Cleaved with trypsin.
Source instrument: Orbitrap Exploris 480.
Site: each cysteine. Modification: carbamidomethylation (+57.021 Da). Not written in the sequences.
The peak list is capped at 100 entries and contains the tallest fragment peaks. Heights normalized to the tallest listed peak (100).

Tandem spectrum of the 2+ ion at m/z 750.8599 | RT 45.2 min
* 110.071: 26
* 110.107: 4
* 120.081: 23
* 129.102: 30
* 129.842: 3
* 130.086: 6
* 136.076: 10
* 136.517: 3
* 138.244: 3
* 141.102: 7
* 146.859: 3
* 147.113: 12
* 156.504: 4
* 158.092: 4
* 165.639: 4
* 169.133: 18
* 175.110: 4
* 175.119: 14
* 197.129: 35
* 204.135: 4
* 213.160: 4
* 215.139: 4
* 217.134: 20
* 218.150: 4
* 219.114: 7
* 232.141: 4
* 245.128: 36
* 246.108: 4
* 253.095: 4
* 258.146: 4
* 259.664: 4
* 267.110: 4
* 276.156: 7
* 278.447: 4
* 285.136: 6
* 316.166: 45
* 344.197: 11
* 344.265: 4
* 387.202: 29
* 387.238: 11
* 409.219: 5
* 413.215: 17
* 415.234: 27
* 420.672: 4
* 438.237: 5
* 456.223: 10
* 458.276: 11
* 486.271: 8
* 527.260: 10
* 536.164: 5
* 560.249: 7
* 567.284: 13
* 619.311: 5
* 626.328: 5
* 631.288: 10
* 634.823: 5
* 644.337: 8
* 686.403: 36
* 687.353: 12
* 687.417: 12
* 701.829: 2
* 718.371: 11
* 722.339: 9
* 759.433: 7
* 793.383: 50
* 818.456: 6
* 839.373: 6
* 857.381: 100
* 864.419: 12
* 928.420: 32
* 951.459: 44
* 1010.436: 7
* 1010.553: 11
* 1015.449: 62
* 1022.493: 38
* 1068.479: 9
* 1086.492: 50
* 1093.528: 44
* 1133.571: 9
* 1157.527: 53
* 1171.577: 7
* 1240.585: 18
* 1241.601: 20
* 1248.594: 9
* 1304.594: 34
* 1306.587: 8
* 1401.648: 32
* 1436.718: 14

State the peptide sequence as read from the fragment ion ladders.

The 2+ precursor ion, m/z 750.8599, has neutral mass 1499.705 Da.

y ions read from the C-terminal end; the starting point is water plus a proton (19.018):
y1 147.113: +128.095 = K
y2 276.156: +129.043 = E
y3 413.215: +137.059 = H
y4 560.249: +147.034 = M(+15.99)
y5 631.288: +71.039 = A
y7 857.381: +226.093 = a gap that may be E + P (this step gives no order)
y8 928.420: +71.039 = A
y9 1015.449: +87.029 = S
y10 1086.492: +71.043 = A
y11 1157.527: +71.035 = A
y12 1304.594: +147.067 = F
y13 1401.648: +97.054 = P
The whole peptide (MH+) lies 99.06 above the last y ion, matching V

The b-ion series, read from the N-terminus, with a start of 1.007 (one proton):
b2 197.129: +196.122 = a gap that may be P + V (this step gives no order)
b3 344.197: +147.068 = F
b4 415.234: +71.037 = A
b5 486.271: +71.037 = A
b7 644.337: +158.066 = a gap that may be A + S, or G + T (this step gives no order)

That gives VPFAASA[gap 226.093]AM[Oxidation]HEK; these steps do not settle the rest.

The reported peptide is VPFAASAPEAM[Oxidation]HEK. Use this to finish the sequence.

PE accounts for the 226.093 gap (calc. 226.095).
Calculated mass 1499.708 Da; observed 1499.705 Da.

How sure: 99%
Fragment ions: 857.381 = y7 | 1015.449 = y9 | 1157.527 = y11 | 793.383 = y7-CH4SO | 1086.492 = y10 | 316.166 = int. PFA | 951.459 = y9-CH4SO | 1093.528 = y11-CH4SO | 1022.493 = y10-CH4SO | 245.128 = int. PF | 197.129 = b2 | 1304.594 = y12 | 1401.648 = y13 | 928.420 = y8 | 129.102 = y1-H2O | 387.202 = int. PFAA | 415.234 = b4 | 110.071 = imm H | 120.081 = imm F | 217.134 = int. PF-CO | 169.133 = a2 | 413.215 = y3 | 864.419 = y8-CH4SO | 147.113 = y1 | 458.276 = a5 | 344.197 = b3 | 387.238 = a4 | 631.288 = y5 | 1068.479 = y10-H2O | 644.337 = b7 | 486.271 = b5 | 560.249 = y4 | 219.114 = int. FA | 276.156 = y2 | 839.373 = y7-H2O | 130.086 = y1-NH3 | 626.328 = b7-H2O | 258.146 = y2-H2O | 267.110 = int. HE